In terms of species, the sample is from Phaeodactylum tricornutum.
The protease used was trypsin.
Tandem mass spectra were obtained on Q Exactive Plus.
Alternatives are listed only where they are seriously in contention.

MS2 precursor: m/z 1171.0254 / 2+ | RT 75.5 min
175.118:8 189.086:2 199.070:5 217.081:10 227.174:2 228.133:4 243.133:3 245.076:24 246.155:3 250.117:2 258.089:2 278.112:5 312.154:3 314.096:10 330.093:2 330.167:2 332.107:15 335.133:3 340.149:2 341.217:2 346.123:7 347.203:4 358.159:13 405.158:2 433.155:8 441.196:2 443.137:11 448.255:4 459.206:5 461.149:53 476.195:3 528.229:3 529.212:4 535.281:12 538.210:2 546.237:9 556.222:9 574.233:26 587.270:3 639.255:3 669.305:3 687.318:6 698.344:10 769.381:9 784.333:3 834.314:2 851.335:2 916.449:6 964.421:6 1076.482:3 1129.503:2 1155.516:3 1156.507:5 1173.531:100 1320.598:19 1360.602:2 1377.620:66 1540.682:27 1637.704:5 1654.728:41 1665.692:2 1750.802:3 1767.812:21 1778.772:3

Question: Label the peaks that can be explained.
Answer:
1173.531: y10
1377.620: y12
461.149: b4
1654.728: y14
1540.682: y13
574.233: b5
245.076: int DE
1767.812: y15
1320.598: y11
332.107: b3
358.159: int DEI
535.281: y5
443.137: b4-H2O
314.096: b3-H2O
217.081: b2
698.344: y6
556.222: b5-H2O
546.237: a5
769.381: y7
433.155: a4
175.118: y1
346.123: int TDE
964.421: b8
687.318: b6
916.449: y8
199.070: b2-H2O
278.112: int NY
1637.704: y14-NH3
459.206: int TDEI
1156.507: y10-NH3
228.133: int IN
347.203: y3
448.255: y4
1076.482: y9
335.133: int NYG
476.195: int PC[Carbamidomethyl]FA
246.155: y2
669.305: b6-H2O
587.270: y10++
784.333: b7-NH3
639.255: int PC[Carbamidomethyl]FAY
243.133: int EI
1155.516: y10-H2O
189.086: a2
258.089: int PC[Carbamidomethyl]
341.217: int IIN
1360.602: y12-NH3
405.158: int FPC[Carbamidomethyl]
227.174: int II
250.117: int NY-CO
340.149: int DEI-H2O

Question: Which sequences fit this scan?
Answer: DTDEIINYGFPC[Carbamidomethyl]FAYSTTAR 99%